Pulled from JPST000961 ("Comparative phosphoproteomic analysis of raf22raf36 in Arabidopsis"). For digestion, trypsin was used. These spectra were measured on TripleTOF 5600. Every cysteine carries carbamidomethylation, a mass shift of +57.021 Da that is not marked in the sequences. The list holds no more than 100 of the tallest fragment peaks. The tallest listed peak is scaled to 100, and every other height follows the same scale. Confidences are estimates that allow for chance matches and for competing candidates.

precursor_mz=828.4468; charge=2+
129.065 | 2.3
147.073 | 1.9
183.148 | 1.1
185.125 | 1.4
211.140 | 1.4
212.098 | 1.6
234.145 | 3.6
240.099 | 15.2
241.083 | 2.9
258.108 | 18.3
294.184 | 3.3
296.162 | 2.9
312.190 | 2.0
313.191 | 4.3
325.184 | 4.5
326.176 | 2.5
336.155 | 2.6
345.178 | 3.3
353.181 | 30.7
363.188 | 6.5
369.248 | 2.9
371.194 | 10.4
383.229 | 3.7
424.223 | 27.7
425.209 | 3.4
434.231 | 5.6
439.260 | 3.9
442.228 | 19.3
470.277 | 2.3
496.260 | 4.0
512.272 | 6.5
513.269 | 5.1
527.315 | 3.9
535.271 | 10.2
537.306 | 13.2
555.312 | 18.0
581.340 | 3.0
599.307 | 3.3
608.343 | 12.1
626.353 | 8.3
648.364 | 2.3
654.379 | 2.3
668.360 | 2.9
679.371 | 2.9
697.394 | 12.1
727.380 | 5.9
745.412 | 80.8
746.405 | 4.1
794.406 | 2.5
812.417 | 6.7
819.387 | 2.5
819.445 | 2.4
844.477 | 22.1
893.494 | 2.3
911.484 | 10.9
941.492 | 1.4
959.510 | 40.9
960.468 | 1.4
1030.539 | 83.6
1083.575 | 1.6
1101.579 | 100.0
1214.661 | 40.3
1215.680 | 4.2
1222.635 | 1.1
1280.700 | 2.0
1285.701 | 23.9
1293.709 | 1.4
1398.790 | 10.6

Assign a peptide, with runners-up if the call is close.
EQLALAADVPLTAESK
Assignment confidence: 0.99

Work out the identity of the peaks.
234.145	y2
240.099	b2-18
241.083	b2-17
258.108	b2
294.184	int(PLT-18)
312.190	int(PLT)
345.178	y3-18
353.181	b3-18
363.188	y3
369.248	int(LALA)
371.194	b3
383.229	int(PLTA)
424.223	b4-18
425.209	b4-17
434.231	y4
442.228	b4
512.272	int(PLTAE)
535.271	y5
537.306	b5-18
555.312	b5
599.307	int(PLTAES)
608.343	b6-18
626.353	b6
648.364	y6
679.371	b7-18
697.394	b7
745.412	y7
794.406	b8-18
812.417	b8
819.445	p-18^2
844.477	y8
911.484	b9
941.492	y9-18
959.510	y9
1030.539	y10
1083.575	y11-18
1101.579	y11
1214.661	y12
1285.701	y13
1293.709	b13
1398.790	y14

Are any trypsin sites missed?
None.

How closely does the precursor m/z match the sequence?
Referenced to the computed m/z of 828.4462, the error is +0.8 ppm.

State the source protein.
Acyl carrier protein 4, chloroplastic (ACP4, Q9SW21), residues 65 to 80.